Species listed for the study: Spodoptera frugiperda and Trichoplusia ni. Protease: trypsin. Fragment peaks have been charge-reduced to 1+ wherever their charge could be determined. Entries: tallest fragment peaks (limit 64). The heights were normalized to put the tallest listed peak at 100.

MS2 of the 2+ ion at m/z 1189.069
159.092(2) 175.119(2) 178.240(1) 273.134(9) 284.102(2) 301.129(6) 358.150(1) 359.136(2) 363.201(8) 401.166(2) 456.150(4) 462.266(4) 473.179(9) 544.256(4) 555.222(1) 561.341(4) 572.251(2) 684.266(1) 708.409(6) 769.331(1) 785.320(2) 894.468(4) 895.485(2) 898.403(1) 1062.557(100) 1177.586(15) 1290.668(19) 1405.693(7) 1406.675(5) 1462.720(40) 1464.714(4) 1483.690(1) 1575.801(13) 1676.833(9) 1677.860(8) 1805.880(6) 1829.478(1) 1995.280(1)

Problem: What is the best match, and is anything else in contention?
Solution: {"NWGDVETLGN[Deamidated]LDPAGEFVVSTR": "secure, 99%"}

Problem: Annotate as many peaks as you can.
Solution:
1062.557	y10
1462.720	y14
1290.668	y12
1177.586	y11
1575.801	y15
273.134	a2
473.179	b4
1676.833	y16
363.201	y3
1405.693	y13
301.129	b2
1805.880	y17
708.409	y6
462.266	y4
456.150	b4-NH3
894.468	y8
561.341	y5
284.102	b2-NH3
359.136	internal-WGD
159.092	imm(W)
572.251	b5
785.320	b7-NH3
401.166	internal-GDVE
175.119	y1
898.403	b8-NH3
1483.690	b14
555.222	b5-NH3
684.266	b6-NH3
358.150	b3